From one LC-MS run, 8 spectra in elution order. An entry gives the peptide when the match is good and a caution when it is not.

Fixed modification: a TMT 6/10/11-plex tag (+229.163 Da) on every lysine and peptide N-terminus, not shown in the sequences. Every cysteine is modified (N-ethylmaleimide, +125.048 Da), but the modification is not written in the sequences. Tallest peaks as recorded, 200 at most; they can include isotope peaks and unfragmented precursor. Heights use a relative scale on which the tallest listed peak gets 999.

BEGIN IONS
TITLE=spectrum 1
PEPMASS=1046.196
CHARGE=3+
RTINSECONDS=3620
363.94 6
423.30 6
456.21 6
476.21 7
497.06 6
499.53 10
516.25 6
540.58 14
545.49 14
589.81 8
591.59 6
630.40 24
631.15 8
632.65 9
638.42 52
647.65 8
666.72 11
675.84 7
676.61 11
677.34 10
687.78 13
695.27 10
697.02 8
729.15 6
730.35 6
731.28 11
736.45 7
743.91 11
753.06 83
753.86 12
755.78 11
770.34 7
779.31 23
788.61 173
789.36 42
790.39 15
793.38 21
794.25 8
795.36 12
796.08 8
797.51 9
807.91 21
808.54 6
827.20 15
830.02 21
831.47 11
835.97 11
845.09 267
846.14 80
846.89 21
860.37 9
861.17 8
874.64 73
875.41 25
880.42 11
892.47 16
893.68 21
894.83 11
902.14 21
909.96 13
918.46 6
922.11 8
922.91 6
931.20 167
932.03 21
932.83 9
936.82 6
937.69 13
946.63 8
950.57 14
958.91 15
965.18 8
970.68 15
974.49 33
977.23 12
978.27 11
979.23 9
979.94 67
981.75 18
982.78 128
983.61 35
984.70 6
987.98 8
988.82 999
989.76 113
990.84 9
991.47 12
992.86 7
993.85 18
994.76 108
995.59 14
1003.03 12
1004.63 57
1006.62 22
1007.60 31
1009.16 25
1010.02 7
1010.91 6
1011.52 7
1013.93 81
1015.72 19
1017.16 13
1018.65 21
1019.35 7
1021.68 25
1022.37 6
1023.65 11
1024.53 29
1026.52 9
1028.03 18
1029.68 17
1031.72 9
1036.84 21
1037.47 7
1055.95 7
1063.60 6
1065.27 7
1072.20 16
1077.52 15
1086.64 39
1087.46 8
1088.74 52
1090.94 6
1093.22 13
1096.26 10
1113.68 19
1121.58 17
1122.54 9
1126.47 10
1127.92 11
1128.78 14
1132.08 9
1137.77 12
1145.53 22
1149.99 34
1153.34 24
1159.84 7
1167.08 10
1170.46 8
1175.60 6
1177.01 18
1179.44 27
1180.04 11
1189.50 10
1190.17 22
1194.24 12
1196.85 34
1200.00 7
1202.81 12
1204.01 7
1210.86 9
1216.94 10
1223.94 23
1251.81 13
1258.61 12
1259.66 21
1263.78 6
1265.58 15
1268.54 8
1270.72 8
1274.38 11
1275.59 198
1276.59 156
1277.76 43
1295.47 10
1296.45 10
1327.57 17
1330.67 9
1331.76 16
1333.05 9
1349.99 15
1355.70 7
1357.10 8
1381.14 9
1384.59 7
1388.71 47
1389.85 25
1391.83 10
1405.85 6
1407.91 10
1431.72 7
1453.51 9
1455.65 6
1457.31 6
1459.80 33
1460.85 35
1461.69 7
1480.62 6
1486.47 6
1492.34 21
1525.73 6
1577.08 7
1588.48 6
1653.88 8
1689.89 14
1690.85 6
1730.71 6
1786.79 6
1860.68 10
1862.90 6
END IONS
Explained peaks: no ion series assigned
Candidate: unassigned

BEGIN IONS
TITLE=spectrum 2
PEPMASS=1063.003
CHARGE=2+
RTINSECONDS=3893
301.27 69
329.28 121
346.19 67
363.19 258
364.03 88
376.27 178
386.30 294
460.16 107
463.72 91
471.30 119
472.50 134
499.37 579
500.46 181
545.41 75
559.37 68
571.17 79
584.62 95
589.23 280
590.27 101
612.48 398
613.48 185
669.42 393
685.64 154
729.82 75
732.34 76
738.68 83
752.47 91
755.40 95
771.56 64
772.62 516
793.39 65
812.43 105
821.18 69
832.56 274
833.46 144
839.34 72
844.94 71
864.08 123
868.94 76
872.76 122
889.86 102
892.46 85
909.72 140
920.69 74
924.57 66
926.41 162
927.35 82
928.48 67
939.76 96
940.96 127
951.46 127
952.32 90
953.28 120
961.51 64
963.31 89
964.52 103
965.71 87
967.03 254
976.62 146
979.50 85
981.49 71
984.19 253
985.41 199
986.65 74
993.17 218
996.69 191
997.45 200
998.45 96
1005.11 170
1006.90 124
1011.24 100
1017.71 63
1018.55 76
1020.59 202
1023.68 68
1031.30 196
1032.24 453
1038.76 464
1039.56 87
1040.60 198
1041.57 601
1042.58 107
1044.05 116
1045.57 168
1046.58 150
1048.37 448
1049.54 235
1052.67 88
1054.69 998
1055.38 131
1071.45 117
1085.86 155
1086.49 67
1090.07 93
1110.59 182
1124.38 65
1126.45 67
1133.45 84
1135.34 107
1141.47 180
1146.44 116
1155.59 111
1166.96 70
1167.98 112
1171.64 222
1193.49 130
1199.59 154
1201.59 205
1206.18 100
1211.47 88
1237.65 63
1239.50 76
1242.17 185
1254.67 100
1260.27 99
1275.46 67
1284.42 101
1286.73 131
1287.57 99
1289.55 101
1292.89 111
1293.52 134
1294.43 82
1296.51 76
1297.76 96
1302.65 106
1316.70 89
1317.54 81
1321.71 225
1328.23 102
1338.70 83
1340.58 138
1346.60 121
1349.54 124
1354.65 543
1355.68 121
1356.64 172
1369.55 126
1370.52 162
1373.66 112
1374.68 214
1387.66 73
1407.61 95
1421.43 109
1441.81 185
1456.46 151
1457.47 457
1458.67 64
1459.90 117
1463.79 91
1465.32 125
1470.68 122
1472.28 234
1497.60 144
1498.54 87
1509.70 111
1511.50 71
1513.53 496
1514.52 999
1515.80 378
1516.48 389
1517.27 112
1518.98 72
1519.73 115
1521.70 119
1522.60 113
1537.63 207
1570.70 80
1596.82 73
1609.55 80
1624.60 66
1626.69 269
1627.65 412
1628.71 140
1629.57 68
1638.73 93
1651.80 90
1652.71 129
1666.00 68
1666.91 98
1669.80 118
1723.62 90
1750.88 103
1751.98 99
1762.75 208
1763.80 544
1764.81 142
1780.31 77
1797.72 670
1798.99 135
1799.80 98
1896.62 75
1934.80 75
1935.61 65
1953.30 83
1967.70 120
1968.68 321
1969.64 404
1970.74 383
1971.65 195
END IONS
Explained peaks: a1 = 301.27, b1 = 329.28, y3-NH3 = 346.19, y3 = 363.19, y3 isotope = 364.03, b2 = 386.30, y4 = 460.16, y8^2 = 463.72, a3 = 471.30, b3 = 499.37, b3 isotope = 500.46, y5 = 589.23, y5 isotope = 590.27, b4 = 612.48, b4 isotope = 613.48, b5 = 669.42, y6 = 752.47, y7 = 839.34, y8 = 926.41, y8 isotope = 927.35, y10-NH3 = 1124.38, y10 = 1141.47, b9 = 1199.59, b10 = 1286.73, b10 isotope = 1287.57, b11-NH3 = 1356.64, y11 = 1369.55, b11 = 1373.66, y12 = 1456.46, y13 = 1513.53, b12-NH3 = 1519.73, y14 = 1626.69, b13 = 1666.00, b14 = 1762.75
Candidate: VGLIGSCTNSSYED[Dehydrated]MGR, 0.75 / VGLIGSCTNSSYE[Dehydrated]DMGR, 0.10
Same sequence; the site is what is uncertain.

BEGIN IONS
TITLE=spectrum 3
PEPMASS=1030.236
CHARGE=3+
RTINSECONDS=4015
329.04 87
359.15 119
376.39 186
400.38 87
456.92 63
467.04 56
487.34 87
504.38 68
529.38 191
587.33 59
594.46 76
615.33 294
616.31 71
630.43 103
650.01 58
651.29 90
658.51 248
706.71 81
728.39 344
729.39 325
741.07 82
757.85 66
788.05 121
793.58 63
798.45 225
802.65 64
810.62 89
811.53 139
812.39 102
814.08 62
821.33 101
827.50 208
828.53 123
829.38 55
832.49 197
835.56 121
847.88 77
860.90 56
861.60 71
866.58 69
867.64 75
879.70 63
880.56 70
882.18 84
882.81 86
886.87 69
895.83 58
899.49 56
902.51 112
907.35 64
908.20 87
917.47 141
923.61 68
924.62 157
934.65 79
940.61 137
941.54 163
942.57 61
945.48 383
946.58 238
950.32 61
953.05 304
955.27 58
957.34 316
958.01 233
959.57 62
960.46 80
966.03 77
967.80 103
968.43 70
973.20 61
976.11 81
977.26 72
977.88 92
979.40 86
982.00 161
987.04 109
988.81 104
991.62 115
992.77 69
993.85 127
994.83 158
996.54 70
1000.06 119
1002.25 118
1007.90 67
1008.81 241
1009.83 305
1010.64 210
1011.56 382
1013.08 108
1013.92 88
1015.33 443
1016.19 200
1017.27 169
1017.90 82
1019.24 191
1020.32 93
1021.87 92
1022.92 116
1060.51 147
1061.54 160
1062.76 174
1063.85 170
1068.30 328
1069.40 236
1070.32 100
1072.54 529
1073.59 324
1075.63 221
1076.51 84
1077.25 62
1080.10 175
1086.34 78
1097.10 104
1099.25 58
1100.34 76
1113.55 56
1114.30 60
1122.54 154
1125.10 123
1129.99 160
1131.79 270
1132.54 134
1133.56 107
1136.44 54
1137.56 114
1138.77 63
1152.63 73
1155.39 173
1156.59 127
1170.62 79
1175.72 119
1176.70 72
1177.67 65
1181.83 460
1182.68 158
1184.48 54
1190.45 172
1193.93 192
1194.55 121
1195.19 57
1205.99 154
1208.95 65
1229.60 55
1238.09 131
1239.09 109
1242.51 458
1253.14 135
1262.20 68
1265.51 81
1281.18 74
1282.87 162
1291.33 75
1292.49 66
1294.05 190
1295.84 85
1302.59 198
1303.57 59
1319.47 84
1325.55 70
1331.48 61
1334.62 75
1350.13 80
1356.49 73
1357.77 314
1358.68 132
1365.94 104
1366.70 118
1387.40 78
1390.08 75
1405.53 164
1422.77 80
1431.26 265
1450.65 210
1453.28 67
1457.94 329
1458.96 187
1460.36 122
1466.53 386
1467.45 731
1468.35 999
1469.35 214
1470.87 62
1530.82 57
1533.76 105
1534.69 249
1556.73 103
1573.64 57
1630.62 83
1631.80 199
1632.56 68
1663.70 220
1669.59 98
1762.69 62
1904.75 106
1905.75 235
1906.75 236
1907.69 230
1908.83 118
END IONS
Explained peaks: b1 = 359.15, a3 = 587.33, b3 = 615.33, b3 isotope = 616.31, b4 = 728.39, b5 = 827.50, b5 isotope = 828.53, y5 = 832.49, b6 = 940.61, y6 = 945.48, y6 isotope = 946.58, b14^2 = 957.34, b15^2 = 1015.33, y7 = 1060.51, b16^2 = 1072.54, y17^2 = 1131.79, b8-H2O = 1137.56, y19^2 = 1238.09, b19^2 or b9 = 1242.51, y21^2 = 1365.94, b13 = 1556.73
Candidate: EQQIVIQSSGGLSKDDIEN[Ammonia-loss]MVK, 0.70

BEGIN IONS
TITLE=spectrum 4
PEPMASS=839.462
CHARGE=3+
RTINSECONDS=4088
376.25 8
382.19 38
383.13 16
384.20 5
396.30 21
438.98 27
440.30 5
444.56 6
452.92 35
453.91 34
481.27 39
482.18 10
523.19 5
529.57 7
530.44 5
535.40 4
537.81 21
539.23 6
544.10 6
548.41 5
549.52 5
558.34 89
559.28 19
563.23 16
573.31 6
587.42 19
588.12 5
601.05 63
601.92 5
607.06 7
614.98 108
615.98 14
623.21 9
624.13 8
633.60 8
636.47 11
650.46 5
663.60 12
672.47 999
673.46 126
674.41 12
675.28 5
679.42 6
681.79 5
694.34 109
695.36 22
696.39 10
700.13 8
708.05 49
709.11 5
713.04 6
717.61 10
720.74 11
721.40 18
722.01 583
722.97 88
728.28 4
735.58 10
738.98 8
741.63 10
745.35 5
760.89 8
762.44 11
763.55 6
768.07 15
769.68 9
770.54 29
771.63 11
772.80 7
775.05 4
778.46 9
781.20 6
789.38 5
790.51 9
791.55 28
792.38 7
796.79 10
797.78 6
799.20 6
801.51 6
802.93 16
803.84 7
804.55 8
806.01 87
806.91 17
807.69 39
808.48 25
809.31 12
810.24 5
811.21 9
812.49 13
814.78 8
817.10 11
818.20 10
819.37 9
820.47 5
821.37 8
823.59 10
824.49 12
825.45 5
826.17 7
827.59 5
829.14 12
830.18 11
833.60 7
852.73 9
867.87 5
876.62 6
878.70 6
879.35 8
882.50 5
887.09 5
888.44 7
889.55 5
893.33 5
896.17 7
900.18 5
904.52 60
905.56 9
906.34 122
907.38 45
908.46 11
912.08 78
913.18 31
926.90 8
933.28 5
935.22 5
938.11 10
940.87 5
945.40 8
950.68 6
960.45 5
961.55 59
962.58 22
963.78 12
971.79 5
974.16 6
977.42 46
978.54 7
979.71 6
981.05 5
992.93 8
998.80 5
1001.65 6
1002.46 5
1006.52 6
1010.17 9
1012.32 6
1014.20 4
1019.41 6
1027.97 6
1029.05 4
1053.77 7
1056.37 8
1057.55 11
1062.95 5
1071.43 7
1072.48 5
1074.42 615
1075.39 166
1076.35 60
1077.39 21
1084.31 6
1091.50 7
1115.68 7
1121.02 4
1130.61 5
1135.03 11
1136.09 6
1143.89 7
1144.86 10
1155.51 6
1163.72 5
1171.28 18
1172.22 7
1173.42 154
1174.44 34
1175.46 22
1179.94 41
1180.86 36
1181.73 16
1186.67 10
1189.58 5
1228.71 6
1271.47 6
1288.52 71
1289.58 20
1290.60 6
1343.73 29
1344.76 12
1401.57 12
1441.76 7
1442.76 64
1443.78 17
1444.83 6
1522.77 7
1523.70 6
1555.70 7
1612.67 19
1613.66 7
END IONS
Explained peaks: b4^2 = 452.92, b5^2 = 481.27, y10^2 = 537.81, b7^2 = 558.34, b8^2 = 614.98, b9^2 = 672.47, y6 = 694.34, y6 isotope = 695.36, b10^2 = 722.01, b11^2 = 770.54, b3 = 791.55, b3 isotope = 792.38, b12^2 = 806.01, b4 = 904.52, b4 isotope = 905.56, y8 = 906.34, y8 isotope = 907.38, b14^2 = 912.08, b5 = 961.55, b5 isotope = 962.58, y9 = 977.42, y9 isotope = 978.54, y10 = 1074.42, y10 isotope = 1075.39, y11 = 1173.42, y11 isotope = 1174.44, y12 = 1288.52, y12 isotope = 1289.58, b9 = 1343.73, b9 isotope = 1344.76, b10 = 1442.76, b10 isotope = 1443.78
Candidate: KGFIGPGIDVPAPDMSTGE[Methyl]R, 0.80

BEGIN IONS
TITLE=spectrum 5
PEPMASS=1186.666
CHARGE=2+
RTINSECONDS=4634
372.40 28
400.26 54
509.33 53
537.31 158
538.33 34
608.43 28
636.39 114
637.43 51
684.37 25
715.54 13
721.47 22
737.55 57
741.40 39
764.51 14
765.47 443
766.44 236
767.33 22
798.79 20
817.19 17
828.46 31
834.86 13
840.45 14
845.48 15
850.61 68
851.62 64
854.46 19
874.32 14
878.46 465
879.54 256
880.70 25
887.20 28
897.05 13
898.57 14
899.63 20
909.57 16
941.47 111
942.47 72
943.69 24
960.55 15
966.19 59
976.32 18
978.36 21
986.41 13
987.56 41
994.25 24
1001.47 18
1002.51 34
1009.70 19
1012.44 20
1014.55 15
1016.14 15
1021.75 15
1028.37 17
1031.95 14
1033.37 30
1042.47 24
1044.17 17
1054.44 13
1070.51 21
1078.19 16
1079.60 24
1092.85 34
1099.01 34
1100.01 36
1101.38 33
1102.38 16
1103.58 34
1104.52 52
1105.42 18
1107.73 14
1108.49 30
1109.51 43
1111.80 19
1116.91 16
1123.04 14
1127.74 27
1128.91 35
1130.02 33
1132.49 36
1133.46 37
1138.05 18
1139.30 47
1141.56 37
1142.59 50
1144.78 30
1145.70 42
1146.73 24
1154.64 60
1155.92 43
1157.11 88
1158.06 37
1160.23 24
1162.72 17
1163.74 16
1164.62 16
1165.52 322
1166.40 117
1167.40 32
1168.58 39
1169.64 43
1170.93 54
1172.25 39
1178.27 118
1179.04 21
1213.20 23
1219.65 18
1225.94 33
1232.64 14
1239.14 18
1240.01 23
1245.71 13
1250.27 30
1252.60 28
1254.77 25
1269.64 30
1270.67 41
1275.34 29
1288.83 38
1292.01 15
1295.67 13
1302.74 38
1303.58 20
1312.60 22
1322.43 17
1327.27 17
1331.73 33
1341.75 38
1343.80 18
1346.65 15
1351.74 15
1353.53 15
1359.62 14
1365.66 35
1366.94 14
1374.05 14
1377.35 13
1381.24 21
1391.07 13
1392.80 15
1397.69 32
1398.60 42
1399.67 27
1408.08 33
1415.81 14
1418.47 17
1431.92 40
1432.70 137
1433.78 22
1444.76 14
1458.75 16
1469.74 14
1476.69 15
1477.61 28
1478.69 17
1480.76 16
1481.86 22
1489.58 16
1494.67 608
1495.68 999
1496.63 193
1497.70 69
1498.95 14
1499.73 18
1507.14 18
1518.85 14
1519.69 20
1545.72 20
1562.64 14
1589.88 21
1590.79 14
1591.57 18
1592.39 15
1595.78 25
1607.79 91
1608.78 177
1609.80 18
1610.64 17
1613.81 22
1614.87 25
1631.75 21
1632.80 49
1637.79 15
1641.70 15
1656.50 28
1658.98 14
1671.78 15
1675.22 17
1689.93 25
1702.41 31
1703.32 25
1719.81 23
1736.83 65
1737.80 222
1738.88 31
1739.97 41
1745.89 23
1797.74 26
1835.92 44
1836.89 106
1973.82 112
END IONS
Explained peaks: b2 = 400.26, a3 = 509.33, b3 = 537.31, b3 isotope = 538.33, a4 = 608.43, b4 = 636.39, b4 isotope = 637.43, y6 = 684.37, y7 = 741.40, b5 = 765.47, b5 isotope = 766.44, b6 = 878.46, b6 isotope = 879.54, y9 = 941.47, y9 isotope = 942.47, y10 = 1070.51, b9 = 1103.58, y11 = 1141.56, y12-NH3 = 1252.60, y12 = 1269.64, b11 = 1302.74, b11 isotope = 1303.58, y14 = 1397.69, y15 = 1494.67, y16-H2O = 1589.88, y16 = 1607.79, b14-H2O = 1613.81, b14-NH3 = 1614.87, b14 = 1631.75, y17-NH3 = 1719.81, y17 = 1736.83, y18 = 1835.92
Candidate: GIHVEIPGAQAESLGPLQ[Deamidated]VAR, 0.90
Modified residues: deamidation on Q18 | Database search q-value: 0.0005

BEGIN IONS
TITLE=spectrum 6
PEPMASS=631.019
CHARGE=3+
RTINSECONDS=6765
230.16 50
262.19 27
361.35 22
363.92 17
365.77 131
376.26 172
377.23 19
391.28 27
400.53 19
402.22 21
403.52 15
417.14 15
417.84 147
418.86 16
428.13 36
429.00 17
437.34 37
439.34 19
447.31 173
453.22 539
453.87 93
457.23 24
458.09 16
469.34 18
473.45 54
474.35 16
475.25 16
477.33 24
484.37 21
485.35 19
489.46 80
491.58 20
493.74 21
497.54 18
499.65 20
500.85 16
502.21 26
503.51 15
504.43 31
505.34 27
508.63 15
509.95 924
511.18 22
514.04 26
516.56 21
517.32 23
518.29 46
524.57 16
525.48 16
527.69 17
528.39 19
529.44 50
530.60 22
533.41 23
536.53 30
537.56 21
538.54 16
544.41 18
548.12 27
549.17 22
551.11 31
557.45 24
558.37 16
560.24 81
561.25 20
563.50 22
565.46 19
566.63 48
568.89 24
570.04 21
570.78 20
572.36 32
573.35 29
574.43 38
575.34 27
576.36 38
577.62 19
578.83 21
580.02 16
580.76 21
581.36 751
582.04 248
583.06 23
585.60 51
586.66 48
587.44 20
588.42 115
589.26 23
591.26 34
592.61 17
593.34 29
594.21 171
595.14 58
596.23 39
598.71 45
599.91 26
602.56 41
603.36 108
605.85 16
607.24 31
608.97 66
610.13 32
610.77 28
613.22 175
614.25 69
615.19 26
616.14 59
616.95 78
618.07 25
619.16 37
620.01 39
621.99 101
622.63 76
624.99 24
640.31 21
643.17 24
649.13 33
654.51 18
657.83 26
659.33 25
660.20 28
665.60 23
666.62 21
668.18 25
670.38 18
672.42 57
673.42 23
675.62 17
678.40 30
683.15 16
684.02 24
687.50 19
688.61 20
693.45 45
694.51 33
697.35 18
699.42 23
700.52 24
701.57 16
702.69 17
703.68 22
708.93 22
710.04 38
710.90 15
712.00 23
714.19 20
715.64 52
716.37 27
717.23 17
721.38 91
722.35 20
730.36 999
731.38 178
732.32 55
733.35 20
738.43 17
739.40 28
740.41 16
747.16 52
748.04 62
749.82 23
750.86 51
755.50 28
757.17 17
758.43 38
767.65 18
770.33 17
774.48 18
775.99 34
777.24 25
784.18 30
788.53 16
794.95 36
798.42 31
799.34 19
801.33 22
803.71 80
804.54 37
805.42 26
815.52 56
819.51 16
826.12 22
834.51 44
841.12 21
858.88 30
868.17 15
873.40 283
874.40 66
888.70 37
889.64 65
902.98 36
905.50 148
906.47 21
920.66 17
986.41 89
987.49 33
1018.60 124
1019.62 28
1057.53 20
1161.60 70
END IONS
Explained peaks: y2 = 262.19, y6^2 = 365.77, b6^2 = 417.84, a3 = 447.31, b7^2 = 453.22, b8^2 = 509.95, b9^2 = 581.36, b5 = 721.38, b5 isotope = 722.35, y6 = 730.36, y6 isotope = 731.38, b6 = 834.51, y7 = 873.40, y7 isotope = 874.40, b7 = 905.50, b7 isotope = 906.47, y8 = 986.41, y8 isotope = 987.49, b8 = 1018.60, b8 isotope = 1019.62, y9 = 1057.53, b9 = 1161.60
Candidate: ASSFVLALE[Methyl]PELESR, 0.90
Modified residues: methylation on E9 | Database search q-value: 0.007

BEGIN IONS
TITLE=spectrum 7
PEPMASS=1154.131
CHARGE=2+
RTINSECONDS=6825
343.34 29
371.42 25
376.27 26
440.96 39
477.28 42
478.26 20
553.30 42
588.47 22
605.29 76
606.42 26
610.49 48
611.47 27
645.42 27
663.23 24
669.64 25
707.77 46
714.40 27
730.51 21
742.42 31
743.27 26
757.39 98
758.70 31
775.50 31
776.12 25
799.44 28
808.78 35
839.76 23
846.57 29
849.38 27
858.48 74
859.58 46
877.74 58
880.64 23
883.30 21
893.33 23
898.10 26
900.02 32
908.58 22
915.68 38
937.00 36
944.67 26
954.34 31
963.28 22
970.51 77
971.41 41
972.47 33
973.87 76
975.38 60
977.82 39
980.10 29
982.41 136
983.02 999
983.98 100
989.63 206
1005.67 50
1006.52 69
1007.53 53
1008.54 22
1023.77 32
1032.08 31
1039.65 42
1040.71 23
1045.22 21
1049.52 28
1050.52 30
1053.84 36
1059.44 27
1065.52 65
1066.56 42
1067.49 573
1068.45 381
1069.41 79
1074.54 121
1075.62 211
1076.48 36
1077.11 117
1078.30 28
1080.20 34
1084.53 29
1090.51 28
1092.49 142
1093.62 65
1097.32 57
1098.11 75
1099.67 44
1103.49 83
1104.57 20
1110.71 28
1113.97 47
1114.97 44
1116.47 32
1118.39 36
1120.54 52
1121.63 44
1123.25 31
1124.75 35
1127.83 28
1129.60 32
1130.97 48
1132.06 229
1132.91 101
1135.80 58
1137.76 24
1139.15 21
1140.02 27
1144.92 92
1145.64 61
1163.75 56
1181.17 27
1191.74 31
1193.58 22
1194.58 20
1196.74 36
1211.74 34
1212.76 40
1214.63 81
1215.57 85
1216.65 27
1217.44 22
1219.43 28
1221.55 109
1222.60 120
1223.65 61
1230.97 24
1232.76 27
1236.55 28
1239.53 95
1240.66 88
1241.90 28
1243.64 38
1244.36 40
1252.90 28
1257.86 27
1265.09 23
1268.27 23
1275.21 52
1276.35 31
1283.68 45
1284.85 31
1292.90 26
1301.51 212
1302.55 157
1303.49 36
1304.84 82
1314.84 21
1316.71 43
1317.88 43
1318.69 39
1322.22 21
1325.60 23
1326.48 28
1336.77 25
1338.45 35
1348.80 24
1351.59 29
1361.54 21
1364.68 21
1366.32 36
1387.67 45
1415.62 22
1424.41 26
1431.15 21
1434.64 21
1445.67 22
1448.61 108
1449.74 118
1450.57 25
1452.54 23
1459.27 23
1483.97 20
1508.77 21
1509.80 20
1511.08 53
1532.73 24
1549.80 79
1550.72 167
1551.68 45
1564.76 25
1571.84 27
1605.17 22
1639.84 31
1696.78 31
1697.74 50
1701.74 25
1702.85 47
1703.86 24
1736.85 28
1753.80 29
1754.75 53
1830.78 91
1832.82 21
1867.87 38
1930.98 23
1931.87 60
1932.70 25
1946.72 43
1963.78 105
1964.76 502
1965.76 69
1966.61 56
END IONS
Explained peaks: y2 = 477.28, b3 = 553.30, y3 = 605.29, y3 isotope = 606.42, b5 = 757.39, b6 = 858.48, b6 isotope = 859.58, y14^2 = 982.41, y6 = 1067.49, y6 isotope = 1068.45, b8-H2O = 1074.54, b8 = 1092.49, b8 isotope = 1093.62, y7 = 1214.63, b9-H2O = 1221.55, b9 = 1239.53, b9 isotope = 1240.66, y8 = 1301.51, y8 isotope = 1302.55, y9 = 1448.61, y9 isotope = 1449.74, b11 = 1564.76, y11 = 1696.78, b12 = 1701.74, y12 = 1753.80, y14 = 1963.78
Candidate: LPLGFTFSFPCHQTK with an M+1 precursor, 0.95
Modified residues: only the fixed ones | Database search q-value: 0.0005

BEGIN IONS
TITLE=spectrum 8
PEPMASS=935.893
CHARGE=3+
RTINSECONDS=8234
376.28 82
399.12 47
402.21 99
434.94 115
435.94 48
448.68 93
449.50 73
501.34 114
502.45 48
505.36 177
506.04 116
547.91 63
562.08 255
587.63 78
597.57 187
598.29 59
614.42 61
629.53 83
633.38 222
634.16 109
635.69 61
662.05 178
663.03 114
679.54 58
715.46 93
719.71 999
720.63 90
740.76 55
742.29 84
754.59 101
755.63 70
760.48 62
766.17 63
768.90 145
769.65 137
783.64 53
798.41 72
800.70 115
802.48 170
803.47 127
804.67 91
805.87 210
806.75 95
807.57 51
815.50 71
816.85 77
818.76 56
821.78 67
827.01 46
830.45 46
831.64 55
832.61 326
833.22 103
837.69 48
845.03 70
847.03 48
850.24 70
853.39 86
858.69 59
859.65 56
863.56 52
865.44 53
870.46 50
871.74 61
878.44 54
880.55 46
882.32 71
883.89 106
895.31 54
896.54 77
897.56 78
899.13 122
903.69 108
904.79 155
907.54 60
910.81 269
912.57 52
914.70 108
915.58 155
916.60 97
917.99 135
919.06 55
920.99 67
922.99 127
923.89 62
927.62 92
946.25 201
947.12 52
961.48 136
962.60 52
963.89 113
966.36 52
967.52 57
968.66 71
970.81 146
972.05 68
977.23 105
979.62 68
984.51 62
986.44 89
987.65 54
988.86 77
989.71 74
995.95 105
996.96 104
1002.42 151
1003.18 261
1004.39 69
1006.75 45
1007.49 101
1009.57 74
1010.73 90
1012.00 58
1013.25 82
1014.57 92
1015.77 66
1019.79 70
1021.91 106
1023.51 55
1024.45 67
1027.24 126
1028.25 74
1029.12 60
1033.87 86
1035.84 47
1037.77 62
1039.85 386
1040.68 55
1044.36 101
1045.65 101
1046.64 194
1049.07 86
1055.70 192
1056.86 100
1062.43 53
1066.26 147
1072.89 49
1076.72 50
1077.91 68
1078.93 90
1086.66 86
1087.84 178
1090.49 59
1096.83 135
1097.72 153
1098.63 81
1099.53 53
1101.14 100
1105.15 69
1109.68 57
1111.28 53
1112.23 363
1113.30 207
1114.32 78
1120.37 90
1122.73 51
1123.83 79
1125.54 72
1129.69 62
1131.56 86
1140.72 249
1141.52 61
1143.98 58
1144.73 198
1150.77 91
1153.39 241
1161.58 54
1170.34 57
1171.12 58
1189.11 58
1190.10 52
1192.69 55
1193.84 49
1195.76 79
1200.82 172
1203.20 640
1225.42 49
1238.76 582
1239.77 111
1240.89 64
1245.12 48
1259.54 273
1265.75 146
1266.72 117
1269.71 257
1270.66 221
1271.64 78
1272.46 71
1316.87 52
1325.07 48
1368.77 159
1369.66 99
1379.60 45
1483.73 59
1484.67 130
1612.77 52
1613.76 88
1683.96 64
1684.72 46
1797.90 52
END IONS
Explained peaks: y3 = 402.21, y4 = 501.34, y4 isotope = 502.45, b5^2 = 505.36, b6^2 = 562.08, b7^2 = 597.57, y5 = 614.42, b8^2 = 662.05, y6 = 715.46, b9^2 = 719.71, y14^2 = 742.29, y7 = 802.48, b4 = 896.54, y8-H2O = 897.56, y17^2 = 899.13, b13^2 = 910.81, y8 = 915.58, y8 isotope = 916.60, b14^2 = 946.25, y9 = 986.44, b17^2 = 1096.83, y10-H2O = 1097.72, y10-H2O isotope = 1098.63, b6 = 1122.73, b18^2 = 1153.39, b19^2 = 1203.20, b20^2 = 1259.54, y12 = 1269.71, y12 isotope = 1270.66, y13 = 1368.77, y13 isotope = 1369.66, y14 = 1483.73, y15 = 1612.77, y16 = 1683.96
Candidate: KPLVIIAEDVD[Dehydrated]GEALSTLVLNR, 0.55 / KPLVIIAEDVDGE[Dehydrated]ALSTLVLNR, 0.30
Same sequence; the site is what is uncertain.

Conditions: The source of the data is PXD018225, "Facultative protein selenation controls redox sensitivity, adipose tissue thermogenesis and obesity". The origin of the sample is Mus musculus. The digesting enzyme was trypsin. Precursors were fragmented using CID; instrument: LTQ Orbitrap Velos. Fragments were measured at unit resolution, so match them within 0.5 m/z.